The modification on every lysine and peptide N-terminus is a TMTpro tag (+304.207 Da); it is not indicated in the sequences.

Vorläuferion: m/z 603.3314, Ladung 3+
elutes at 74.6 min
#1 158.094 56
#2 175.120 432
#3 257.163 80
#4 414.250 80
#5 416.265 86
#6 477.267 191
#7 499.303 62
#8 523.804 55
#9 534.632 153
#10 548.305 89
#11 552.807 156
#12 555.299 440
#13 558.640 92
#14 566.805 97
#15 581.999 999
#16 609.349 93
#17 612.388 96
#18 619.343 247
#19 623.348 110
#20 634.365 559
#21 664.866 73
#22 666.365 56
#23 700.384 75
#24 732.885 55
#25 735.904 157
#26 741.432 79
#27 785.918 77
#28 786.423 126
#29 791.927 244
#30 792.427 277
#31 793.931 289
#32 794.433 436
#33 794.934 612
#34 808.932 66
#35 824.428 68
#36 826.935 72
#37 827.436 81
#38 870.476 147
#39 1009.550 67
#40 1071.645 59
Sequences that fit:
  GDAAVREELM[Oxidation]AAVR | 99%
Modified residues: oxidation on M10
Molecular formula: C69[13C]7H131N21[15N]2O25S
Calculated monoisotopic mass: 1806.9583 Da
Mass error: +7.8 ppm
Bond coverage: 7 of 13
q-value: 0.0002
Source protein: 26S proteasome non-ATPase regulatory subunit 6 (Psmd6, Q99JI4)
Protein positions: 33-46
Protein's organism: Mus musculus
Observed mass: 1806.972 Da
Order not shown by the fragments: G1-D2, V5-E8, A11-V13
Interpreted peaks: {"y1-17": 158.09, "y1": 175.12, "y2-17": 257.16, "y4": 416.27, "b2": 477.27, "y5-64": 499.30, "b3": 548.31, "b8^2": 566.81, "p-64^3": 582.00, "y6-64": 612.39, "b4": 619.34, "b9^2": 623.35, "y12-64^2": 634.37, "y12^2": 666.37, "y7-64": 741.43, "b13-17^2": 808.93, "y8-64": 870.48}

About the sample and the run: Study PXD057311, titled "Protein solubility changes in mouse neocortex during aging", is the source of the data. organism=Mus musculus. The study examines how protein solubility changes in mouse neocortex during aging, profiling the insoluble proteome (insolubilome) as a readout of proteostasis. Neocortex tissue fractions from mice of different ages were labelled with 18-plex TMT, pooled and fractionated, so every run contains all conditions. Sample conditions: run type: fraction series; material: neocortex; fraction: basic pH fraction 42. Digestion enzyme: trypsin. The mass spectrometer used was Orbitrap Exploris 480, with HCD as the fragmentation method.